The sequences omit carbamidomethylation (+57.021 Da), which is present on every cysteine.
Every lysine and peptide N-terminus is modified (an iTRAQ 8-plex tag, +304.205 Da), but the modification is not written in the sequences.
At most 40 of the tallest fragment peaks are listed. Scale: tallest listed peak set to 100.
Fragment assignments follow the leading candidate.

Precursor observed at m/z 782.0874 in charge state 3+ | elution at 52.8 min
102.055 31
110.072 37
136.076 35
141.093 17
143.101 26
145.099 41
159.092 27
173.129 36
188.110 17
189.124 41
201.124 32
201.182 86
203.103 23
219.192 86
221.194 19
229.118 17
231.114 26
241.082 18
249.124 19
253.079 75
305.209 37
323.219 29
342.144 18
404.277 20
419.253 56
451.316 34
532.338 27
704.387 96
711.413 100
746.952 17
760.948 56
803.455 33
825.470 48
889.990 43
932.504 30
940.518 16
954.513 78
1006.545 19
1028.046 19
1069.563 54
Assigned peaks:
y2: 189.124
b1: 419.253
b2: 532.338
b4: 704.387
b5: 803.455
b6: 932.504
b8(2+): 711.413
b9(2+): 760.948
b10(2+): 825.470
b11(2+): 889.990
b12(2+): 954.513
b13(2+): 1028.046
b14-18(2+): 1069.563
int. TV-28: 173.129
int. TV: 201.124
int. VE: 229.118
int. FT-18: 231.114
int. FT: 249.124
imm(E): 102.055
Sequence: NLGDVEGKVEEEFTVA (prob. 99%)
PTMs: only the fixed ones; Formula: C89[13C]14H166N24[15N]2O35; Bonds covered: 12 of 15; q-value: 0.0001; Protein match: Kinesin-like protein (C7M84_001927, A0A423TSE4); Neutral mass: 2343.240 Da; Specificity: one end was not made by the enzyme; Order not fixed by the main ion series: G3-D4, G7-K8, V15-A16

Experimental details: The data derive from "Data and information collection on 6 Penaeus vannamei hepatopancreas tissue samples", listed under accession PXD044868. Material from Penaeus vannamei was analysed. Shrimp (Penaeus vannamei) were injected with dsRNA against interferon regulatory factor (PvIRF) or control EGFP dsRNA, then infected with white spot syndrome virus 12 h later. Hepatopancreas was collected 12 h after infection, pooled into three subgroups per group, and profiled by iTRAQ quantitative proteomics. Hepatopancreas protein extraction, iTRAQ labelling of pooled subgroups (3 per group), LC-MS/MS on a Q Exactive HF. Proteolysis: trypsin. The spectra were recorded on Q Exactive HF.